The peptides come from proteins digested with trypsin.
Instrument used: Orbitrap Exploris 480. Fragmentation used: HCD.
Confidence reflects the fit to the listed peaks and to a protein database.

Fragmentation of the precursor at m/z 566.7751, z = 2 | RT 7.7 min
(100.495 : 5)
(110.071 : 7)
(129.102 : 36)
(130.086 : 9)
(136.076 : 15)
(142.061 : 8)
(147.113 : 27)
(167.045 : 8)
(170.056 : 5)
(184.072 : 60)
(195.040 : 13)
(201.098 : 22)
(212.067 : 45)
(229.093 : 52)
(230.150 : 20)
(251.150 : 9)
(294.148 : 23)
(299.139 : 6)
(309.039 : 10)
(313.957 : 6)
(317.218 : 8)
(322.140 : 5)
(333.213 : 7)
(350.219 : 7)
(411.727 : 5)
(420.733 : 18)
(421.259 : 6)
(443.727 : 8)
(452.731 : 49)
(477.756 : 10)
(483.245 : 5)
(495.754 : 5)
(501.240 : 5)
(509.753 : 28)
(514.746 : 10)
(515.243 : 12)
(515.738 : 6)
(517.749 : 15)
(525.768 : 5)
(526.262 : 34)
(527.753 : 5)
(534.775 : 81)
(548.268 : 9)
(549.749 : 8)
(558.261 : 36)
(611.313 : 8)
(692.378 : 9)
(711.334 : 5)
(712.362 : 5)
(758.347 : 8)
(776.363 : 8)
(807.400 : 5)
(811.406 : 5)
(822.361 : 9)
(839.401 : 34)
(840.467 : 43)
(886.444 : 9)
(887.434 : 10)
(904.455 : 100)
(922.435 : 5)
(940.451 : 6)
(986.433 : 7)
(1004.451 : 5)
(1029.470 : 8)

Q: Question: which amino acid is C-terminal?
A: Lysine (K)

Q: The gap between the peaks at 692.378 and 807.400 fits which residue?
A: Delta = 115.022; match: aspartate (D) (residue mass 115.027).

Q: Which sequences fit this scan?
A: NNPDRLEM(ox)K
Match confidence: 99%
Other contenders: none in contention

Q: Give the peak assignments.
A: y1-H2O+ at 129.102; y1-NH3+ at 130.086; y1+ at 147.113; a2+ at 201.098; b2-NH3+ at 212.067; b2+ at 229.093; y2-CH4SO+ at 230.150; y2+ at 294.148; b5++ at 299.139; y7-CH4SO++ at 420.733; y7-H2O++ at 443.727; y7++ at 452.731; y8-CH4SO++ at 477.756; y8-NH3++ at 501.240; y8++ at 509.753; parent-CH4SO++ at 534.775; parent-NH3++ at 558.261; internal PDRLE at 611.313; y5+ at 692.378; internal PDRLEM(ox) at 758.347; y6+ at 807.400; a7+ at 811.406; b7+ at 839.401; y7-H2O+ at 886.444; y7-NH3+ at 887.434; y7+ at 904.455; b8-CH4SO+ at 922.435; b8+ at 986.433